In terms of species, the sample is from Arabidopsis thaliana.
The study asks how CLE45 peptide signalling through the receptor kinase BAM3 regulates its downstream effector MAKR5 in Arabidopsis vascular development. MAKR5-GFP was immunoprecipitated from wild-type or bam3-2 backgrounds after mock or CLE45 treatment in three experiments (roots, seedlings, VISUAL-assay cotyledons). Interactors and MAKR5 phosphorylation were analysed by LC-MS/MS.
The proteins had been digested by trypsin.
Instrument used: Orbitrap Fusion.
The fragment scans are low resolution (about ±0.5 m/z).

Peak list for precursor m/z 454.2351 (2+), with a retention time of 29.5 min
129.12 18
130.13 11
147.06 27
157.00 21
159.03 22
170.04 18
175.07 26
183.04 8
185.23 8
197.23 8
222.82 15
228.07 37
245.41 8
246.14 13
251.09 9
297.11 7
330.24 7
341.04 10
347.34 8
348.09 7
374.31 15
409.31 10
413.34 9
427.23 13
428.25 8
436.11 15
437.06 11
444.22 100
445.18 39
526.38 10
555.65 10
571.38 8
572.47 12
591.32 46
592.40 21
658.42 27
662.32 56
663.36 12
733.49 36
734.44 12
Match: SSAAFPATR
Match confidence: 99%
Other possibilities: nothing close
Modified residues: none
Calculated monoisotopic mass: 906.4559 Da
Matched intensity: 59%
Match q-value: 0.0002
Measured neutral mass: 906.456 Da
Residues whose order the peaks leave open: A7-R9
What each peak is: 444.22: y4 | 662.32: y6 | 591.32: y5 | 228.07: b3-H2O | 733.49: y7 | 147.06: a2 | 175.07: b2 or y1 | 157.00: b2-H2O | 592.40: y5 isotope | 222.82: y4++ | 427.23: y4-NH3 | 246.14: b3 | 734.44: y7 isotope | 663.36: y6 isotope | 347.34: y3 | 330.24: y3-NH3